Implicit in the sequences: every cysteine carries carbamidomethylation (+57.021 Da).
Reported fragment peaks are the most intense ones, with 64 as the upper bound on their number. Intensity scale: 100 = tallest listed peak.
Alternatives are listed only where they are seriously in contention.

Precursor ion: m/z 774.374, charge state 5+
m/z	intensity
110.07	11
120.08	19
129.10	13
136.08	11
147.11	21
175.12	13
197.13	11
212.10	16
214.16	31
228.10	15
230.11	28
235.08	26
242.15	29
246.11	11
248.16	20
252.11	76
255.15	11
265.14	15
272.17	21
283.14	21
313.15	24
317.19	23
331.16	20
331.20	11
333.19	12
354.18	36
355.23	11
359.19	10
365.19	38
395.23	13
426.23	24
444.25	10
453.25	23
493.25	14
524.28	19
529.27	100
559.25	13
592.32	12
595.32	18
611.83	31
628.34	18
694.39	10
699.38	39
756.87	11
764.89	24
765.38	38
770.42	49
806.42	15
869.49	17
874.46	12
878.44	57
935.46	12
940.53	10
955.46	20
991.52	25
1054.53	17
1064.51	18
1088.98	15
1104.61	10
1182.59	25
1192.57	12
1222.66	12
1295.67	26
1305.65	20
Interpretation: TQTLPSENSEESRVESTADDLGDALPGGAAVAAVPDAAR 90%
Modified residues: none
Formula: C159H259N47O65
Theoretical neutral mass: 3866.8406 Da
Intensity explained: 40%
Source protein: Ribosomal oxygenase 1 (RIOX1, Q9H6W3)
Ion assignments:
110.07	11	?
120.08	19	?
129.10	13	?
136.08	11	?
147.11	21	?
175.12	13	y(1)+
197.13	11	?
212.10	16	b(2)-H2O+
214.16	31	?
228.10	15	?
230.11	28	b(2)+
235.08	26	?
242.15	29	int. AAV
246.11	11	?
248.16	20	?
252.11	76	?
255.15	11	?
265.14	15	y(5)++
272.17	21	?
283.14	21	int. PGGA
313.15	24	b(3)-H2O+
317.19	23	y(3)+
331.16	20	b(3)+
331.20	11	?
333.19	12	?
354.18	36	int. PGGAA
355.23	11	?
359.19	10	?
365.19	38	?
395.23	13	?
426.23	24	b(4)-H2O+
444.25	10	b(4)+
453.25	23	int. PGGAAV
493.25	14	?
524.28	19	?
529.27	100	y(5)+
559.25	13	?
592.32	12	?
595.32	18	?
611.83	31	y(14)++
628.34	18	?
694.39	10	?
699.38	39	y(7)+
756.87	11	?
764.89	24	?
765.38	38	?
770.42	49	y(8)+
806.42	15	?
869.49	17	y(9)+
874.46	12	?
878.44	57	?
935.46	12	?
940.53	10	y(10)+
955.46	20	?
991.52	25	?
1054.53	17	?
1064.51	18	?
1088.98	15	b(20)++
1104.61	10	?
1182.59	25	?
1192.57	12	?
1222.66	12	y(14)+
1295.67	26	?
1305.65	20	?

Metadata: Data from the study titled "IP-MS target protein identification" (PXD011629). The sample: material: SDS-PAGE gel band of immunoprecipitate; treatment: immunoprecipitation with monoclonal antibody; extract: antibody pull-down, in-gel digest. The digest was prepared with trypsin. Fragment ions were generated by HCD.